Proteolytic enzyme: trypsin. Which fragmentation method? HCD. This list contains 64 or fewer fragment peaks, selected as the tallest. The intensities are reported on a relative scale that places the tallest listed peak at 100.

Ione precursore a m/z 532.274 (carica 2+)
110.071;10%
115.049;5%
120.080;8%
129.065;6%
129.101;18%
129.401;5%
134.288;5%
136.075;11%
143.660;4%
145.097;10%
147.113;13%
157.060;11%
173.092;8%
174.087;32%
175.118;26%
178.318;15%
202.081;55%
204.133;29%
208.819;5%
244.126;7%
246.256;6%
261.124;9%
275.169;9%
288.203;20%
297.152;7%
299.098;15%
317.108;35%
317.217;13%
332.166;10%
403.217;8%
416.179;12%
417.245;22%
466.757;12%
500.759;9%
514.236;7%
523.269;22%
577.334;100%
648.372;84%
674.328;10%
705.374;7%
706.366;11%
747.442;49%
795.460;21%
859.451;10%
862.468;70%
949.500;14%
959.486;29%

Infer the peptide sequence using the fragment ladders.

The uncharged mass of the precursor at m/z 532.274 (2+) is 1062.533 Da.

y series | from C-terminus | start H2O + H+ (19.018):
y1 147.113: +128.095 = K
y2 204.133: +57.020 = G
y3 317.217: +113.084 = L/I
y5 577.334: +260.117 = maybe L/I + M(+15.99), or P + Y; order not shown
y6 648.372: +71.038 = A
y7 747.442: +99.070 = V
y8 862.468: +115.026 = D
y9 949.500: +87.032 = S
From: last y ion; to: whole peptide (MH+); difference: 114.04 = N

Beginning at a proton (1.007), read the b ions from the N-terminus:
b2 202.081: +201.074 = maybe N + S; order not shown
b3 317.108: +115.027 = D
b4 416.179: +99.071 = V

Partial sequence: NSDVA<gap 260.117>LGK. I and L are not distinguished.

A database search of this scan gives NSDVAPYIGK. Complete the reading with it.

260.117: PY, 260.116 by calculation
Peptide mass: 1062.535 Da (calculated).

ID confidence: near certain
Peak identities: y1 = 147.113 | y2 = 204.133 | y3 = 317.217 | y5 = 577.334 | y6 = 648.372 | y7 = 747.442 | y8 = 862.468 | y9 = 949.500 | b2 = 202.081 | b3 = 317.108 | b4 = 416.179 | y1-H2O = 129.101 | b3-H2O = 299.098 | a2 = 174.087 | parent-H2O 2+ = 523.269 | internal PY = 261.124 | imm. Y = 136.075